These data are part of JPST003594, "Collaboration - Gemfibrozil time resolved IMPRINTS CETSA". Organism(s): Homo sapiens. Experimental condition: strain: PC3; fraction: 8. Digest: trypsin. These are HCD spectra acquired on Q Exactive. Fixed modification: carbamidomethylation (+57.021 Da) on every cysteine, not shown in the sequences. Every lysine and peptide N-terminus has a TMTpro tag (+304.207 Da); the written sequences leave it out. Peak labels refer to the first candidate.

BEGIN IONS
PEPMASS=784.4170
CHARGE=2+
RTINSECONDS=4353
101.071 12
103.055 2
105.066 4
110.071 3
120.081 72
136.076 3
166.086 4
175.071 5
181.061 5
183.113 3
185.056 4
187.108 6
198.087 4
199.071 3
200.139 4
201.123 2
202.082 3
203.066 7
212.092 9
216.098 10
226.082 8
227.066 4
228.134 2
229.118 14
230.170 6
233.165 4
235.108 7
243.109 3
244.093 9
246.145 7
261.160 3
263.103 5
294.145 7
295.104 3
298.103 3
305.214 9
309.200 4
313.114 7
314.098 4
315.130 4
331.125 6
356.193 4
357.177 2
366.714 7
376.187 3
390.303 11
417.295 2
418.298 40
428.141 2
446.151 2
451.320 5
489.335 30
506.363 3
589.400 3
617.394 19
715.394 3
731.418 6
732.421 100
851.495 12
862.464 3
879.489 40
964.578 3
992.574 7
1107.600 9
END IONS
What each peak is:
246.145 y2
418.298 b1
489.335 b2
617.394 b3
732.421 b4
879.489 b5
992.574 b6
1107.600 b7
228.134 y2-18
229.118 y2-17
356.193 y3-18
357.177 y3-17
715.394 b4-17
862.464 b5-17
390.303 a1
589.400 a3
851.495 a5
964.578 a6
175.071 int(DS-28)
185.056 int(DS-18)
198.087 int(SQ-18)
203.066 int(DS)
216.098 int(SQ)
233.165 int(FL-28)
235.108 int(DF-28)
243.109 int(QN)
244.093 int(QD)
261.160 int(FL)
263.103 int(DF)
313.114 int(DSQ-18)
315.130 int(AQD)
331.125 int(DSQ)
376.187 int(DFL)
101.071 imm Q
120.081 imm F
305.214 intact tag
Proposed sequence: LAQDFLDSQNL
Estimated probability: 0.99
Alternatives: none close
Mods: only the fixed ones
Elemental formula: C63[13C]7H111N15[15N]2O23
Calculated monoisotopic mass: 1566.8214 Da
Precursor mass error: -1.3 ppm
Bonds covered: 8 of 10
Source protein: Dipeptidyl peptidase 3 (DPP3, Q9NY33)
Location: 183-193
Species: Homo sapiens
Precursor neutral mass: 1566.819 Da
Cleavage: one end was not made by the enzyme
Residues whose order the peaks leave open: S8-Q9, N10-L11